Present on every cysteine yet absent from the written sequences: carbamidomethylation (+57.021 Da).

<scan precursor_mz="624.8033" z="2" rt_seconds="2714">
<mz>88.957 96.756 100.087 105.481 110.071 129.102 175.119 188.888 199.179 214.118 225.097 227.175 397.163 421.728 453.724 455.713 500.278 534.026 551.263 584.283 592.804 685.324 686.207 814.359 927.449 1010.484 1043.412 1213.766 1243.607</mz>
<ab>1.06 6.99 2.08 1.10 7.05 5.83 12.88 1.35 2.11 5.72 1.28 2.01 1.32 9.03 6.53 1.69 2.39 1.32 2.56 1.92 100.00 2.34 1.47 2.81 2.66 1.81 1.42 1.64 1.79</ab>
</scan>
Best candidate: VNEARDELM[+15.9949]R
Conf.: secure
Modified residues: oxidation on M9
Calculated monoisotopic mass: 1247.5928 Da
Explained intensity: 77%
Cleavages seen: 6 of 9
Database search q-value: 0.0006
Neutral mass: 1247.592 Da
What each peak is:
| m/z | ion |
|---|---|
| 175.119 | y1 |
| 214.118 | b2 |
| 421.728 | y7-CH4SO²⁺ |
| 453.724 | y7²⁺ |
| 455.713 | b8-NH3²⁺ |
| 500.278 | y4-CH4SO |
| 592.804 | prec-CH4SO²⁺ |
| 685.324 | b6 |
| 814.359 | b7 |
| 927.449 | b8 |
| 1010.484 | b9-CH4SO |

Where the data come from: This one is from Trichoplax sp. H2. Sample details: material: whole animals. Proteolytic enzyme: trypsin. Instrument = Q Exactive; fragmentation = HCD.